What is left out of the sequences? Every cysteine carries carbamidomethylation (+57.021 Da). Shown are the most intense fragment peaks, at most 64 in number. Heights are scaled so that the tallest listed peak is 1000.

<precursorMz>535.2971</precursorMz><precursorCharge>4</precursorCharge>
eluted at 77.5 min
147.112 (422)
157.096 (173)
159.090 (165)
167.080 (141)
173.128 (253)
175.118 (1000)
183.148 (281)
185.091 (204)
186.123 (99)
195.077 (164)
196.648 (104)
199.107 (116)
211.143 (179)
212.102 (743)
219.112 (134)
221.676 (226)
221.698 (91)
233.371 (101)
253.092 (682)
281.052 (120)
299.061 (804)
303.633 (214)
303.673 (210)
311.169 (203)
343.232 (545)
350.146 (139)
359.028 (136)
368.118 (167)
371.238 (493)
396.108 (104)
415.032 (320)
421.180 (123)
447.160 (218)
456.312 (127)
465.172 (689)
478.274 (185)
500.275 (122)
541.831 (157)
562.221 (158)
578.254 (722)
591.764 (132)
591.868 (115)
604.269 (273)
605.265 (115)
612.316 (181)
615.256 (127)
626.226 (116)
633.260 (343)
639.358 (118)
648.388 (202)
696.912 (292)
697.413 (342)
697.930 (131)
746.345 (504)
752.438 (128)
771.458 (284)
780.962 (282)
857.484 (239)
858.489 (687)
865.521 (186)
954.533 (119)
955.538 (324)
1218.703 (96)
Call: IPDHDPAPNVTVLLREPVR
Chance of being right: 90%
Modifications: none
Monoisotopic mass: 2137.1644 Da
Precursor mass error: -2.4 ppm
Intensity explained: 42%
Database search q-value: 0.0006
From protein: Ribosome-binding protein 1 (RRBP1, Q9P2E9)
Taxon: Homo sapiens
Order not shown by the fragments: I1-P2, D3-D5, P6-A7, N9-V10, T11-R15, P17-V18
Peak labels:
* 175.118 = y(1) +R
* 371.238 = y(3) +PV
* 186.123 = y(3)++
* 500.275 = y(4) +E
* 541.831 = y(9)++
* 648.388 = y(11)++ +NV
* 696.912 = y(12)++ +P
* 780.962 = y(14)++ +PA
* 211.143 = b(2) +IP
* 578.254 = b(5) +DHD
* 746.345 = b(7) +PA
* 639.358 = y(5)-NH3
* 752.438 = y(6)-NH3
* 865.521 = y(7)-NH3
* 183.148 = a(2)
* 311.169 = internal-PNV
* 350.146 = internal-PDH
* 368.118 = internal-DHD
* 421.180 = internal-HDPA
* 465.172 = internal-PDHD
* 562.221 = internal-PDHDP
* 633.260 = internal-PDHDPA
* 697.413 = y(12)++ 13C

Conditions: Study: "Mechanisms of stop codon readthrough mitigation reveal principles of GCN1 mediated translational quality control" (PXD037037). The study's record names Caenorhabditis elegans and Homo sapiens. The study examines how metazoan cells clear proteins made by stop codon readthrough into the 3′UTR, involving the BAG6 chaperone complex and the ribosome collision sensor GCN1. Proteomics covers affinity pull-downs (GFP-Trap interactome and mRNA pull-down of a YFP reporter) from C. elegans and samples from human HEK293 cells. Cleavage enzyme: trypsin. Spectra were recorded on Q Exactive HF using HCD fragmentation.